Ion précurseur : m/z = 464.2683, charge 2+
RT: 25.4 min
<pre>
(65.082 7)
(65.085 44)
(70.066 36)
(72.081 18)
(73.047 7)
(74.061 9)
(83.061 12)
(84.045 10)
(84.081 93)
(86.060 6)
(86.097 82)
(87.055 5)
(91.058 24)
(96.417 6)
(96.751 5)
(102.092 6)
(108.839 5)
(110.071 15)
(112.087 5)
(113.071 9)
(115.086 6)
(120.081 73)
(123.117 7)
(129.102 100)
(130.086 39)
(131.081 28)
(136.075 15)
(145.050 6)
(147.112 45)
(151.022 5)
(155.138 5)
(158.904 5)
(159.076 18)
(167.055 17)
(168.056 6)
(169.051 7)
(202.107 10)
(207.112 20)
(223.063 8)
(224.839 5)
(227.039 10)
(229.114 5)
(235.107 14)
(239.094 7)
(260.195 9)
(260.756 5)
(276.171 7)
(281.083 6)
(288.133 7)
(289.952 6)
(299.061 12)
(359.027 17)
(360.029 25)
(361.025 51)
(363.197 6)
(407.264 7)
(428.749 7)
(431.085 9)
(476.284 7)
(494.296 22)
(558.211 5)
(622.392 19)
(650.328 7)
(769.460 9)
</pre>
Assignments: 147.112 is y_1 +K, 260.195 is y_2 +L, 407.264 is y_3 +F, 494.296 is y_4 +S, 622.392 is y_5 +K, 769.460 is y_6 +F, 428.749 is y_7²⁺ +S, 159.076 is b_2 +AS, 129.102 is y_1-H2O, 130.086 is y_1-NH3, 476.284 is y_4-H2O, 288.133 is b_3-H2O, 650.328 is b_6-H2O, 131.081 is a_2, 84.081 is Imm-K-NH3, 86.097 is Imm-L/I, 120.081 is Imm-F
Call: ASFKSFLK
Probability correct: 0.99
PTMs: none | Mass error: -0.5 ppm | Share of listed intensity explained: 52% | Cleavages seen: 7 of 7 | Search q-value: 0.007 | Protein: Regulator of G-protein signaling 5 (RGS5, O15539) | Residues: 76-83 | Measured neutral mass: 926.522 Da

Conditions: Taxonomy: Homo sapiens. Experimental condition: material: kidney tumour tissue; clinical group: renal cell carcinoma; extract: HLA class I immunopeptides (W6/32 immunoprecipitation); fraction: 6. Undigested sample; no protease applied. The instrument used was Q Exactive HF.